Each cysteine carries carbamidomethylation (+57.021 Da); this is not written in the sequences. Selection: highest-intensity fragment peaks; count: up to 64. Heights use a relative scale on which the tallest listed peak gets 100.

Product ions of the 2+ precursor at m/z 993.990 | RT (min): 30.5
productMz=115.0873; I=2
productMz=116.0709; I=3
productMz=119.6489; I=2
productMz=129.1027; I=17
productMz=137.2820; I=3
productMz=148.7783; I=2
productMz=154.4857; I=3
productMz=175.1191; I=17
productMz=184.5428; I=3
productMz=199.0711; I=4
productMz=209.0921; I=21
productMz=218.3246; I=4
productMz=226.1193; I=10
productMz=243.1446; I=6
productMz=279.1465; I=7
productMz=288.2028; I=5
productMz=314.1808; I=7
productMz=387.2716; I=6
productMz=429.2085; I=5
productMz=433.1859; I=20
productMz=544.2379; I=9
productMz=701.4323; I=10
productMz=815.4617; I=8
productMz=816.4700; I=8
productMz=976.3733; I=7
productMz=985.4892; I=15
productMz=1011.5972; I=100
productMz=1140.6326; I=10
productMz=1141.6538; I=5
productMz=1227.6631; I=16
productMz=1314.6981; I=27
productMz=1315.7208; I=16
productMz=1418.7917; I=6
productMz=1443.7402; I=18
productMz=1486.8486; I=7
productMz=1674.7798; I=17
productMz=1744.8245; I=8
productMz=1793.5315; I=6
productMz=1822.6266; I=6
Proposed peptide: NKADDESSEPVNTNVVLR
Est. probability: 0.99
Molecular formula: C81H135N25O33
Calculated monoisotopic mass: 1985.9654 Da
Share of listed intensity explained: 65%
Source protein: Neuronal acetylcholine receptor subunit alpha-9 (CHRNA9, Q9UGM1)
Residues: 121-138
Species: Homo sapiens
Order not fixed by the main ion series: N1-K2, P10-V11, T13-V15
Fragment matches:
productMz=115.0873; I=2; assignment=?
productMz=116.0709; I=3; assignment=?
productMz=119.6489; I=2; assignment=?
productMz=129.1027; I=17; assignment=?
productMz=137.2820; I=3; assignment=?
productMz=148.7783; I=2; assignment=?
productMz=154.4857; I=3; assignment=?
productMz=175.1191; I=17; assignment=y1
productMz=184.5428; I=3; assignment=?
productMz=199.0711; I=4; assignment=?
productMz=209.0921; I=21; assignment=?
productMz=218.3246; I=4; assignment=?
productMz=226.1193; I=10; assignment=b2-17
productMz=243.1446; I=6; assignment=b2
productMz=279.1465; I=7; assignment=?
productMz=288.2028; I=5; assignment=y2
productMz=314.1808; I=7; assignment=b3
productMz=387.2716; I=6; assignment=y3
productMz=429.2085; I=5; assignment=b4
productMz=433.1859; I=20; assignment=?
productMz=544.2379; I=9; assignment=b5
productMz=701.4323; I=10; assignment=y6
productMz=815.4617; I=8; assignment=y7
productMz=816.4700; I=8; assignment=y7 iso1
productMz=976.3733; I=7; assignment=b9
productMz=985.4892; I=15; assignment=prec-17^2
productMz=1011.5972; I=100; assignment=y9
productMz=1140.6326; I=10; assignment=y10
productMz=1141.6538; I=5; assignment=?
productMz=1227.6631; I=16; assignment=y11
productMz=1314.6981; I=27; assignment=y12
productMz=1315.7208; I=16; assignment=?
productMz=1418.7917; I=6; assignment=?
productMz=1443.7402; I=18; assignment=y13
productMz=1486.8486; I=7; assignment=?
productMz=1674.7798; I=17; assignment=?
productMz=1744.8245; I=8; assignment=y16
productMz=1793.5315; I=6; assignment=?
productMz=1822.6266; I=6; assignment=?

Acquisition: Source species: Homo sapiens. Frag. method: HCD.